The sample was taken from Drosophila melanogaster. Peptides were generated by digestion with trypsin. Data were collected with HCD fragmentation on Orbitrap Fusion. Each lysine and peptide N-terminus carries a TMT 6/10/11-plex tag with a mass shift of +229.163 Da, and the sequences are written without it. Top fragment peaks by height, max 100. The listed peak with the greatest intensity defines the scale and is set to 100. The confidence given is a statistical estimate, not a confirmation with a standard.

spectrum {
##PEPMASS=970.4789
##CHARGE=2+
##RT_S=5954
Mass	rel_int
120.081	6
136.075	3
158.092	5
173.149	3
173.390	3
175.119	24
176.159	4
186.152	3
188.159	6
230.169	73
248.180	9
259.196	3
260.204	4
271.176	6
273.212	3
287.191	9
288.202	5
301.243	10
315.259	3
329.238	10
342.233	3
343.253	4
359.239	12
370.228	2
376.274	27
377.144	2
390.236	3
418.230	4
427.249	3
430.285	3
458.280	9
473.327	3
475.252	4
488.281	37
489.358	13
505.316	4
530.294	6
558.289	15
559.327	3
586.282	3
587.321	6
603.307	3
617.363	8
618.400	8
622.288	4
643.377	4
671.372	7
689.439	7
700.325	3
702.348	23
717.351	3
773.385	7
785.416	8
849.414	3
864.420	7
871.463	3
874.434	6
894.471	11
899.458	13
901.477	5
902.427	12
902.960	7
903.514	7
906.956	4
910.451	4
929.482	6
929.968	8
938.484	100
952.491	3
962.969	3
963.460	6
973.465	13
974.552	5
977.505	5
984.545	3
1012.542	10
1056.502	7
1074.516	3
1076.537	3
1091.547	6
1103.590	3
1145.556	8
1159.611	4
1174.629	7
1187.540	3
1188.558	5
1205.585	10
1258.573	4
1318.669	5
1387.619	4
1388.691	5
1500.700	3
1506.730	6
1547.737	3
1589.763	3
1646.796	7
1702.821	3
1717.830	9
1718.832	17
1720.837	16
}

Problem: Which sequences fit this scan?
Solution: GMGM[Oxidation]INNLFNDEAIR, probability 98%

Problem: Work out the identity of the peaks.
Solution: 120.08 (F immonium) | 158.09 (y1-NH3) | 175.12 (y1) | 230.17 (whole tag) | 259.20 (a1) | 271.18 (y2-NH3) | 287.19 (b1) | 288.20 (y2) | 359.24 (y3) | 377.14 (internal-FND) | 390.24 (a2) | 418.23 (b2) | 475.25 (b3) | 488.28 (y4) | 558.29 (b4-CH4SO) | 586.28 (y5-NH3) | 603.31 (y5) | 622.29 (b4) | 671.37 (b5-CH4SO) | 700.33 (y6-NH3) | 717.35 (y6) | 785.42 (b6-CH4SO) | 849.41 (b6) | 864.42 (y7) | 899.46 (b7-CH4SO) | 938.48 (precursor-CH4SO(2+)) | 963.46 (b7) | 977.51 (y8) | 1012.54 (b8-CH4SO) | 1074.52 (y9-NH3) | 1076.54 (b8) | 1091.55 (y9) | 1159.61 (b9-CH4SO) | 1188.56 (y10-NH3) | 1205.59 (y10) | 1318.67 (y11) | 1589.76 (y14-CH4SO)

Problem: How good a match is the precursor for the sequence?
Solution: The calculated m/z equals 970.4820; accordingly, the error equals -3.2 ppm.

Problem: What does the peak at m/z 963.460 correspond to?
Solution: The peak at m/z 963.460 comes from b7, that is, the first 7 residues (GMGMINN), charge 1+.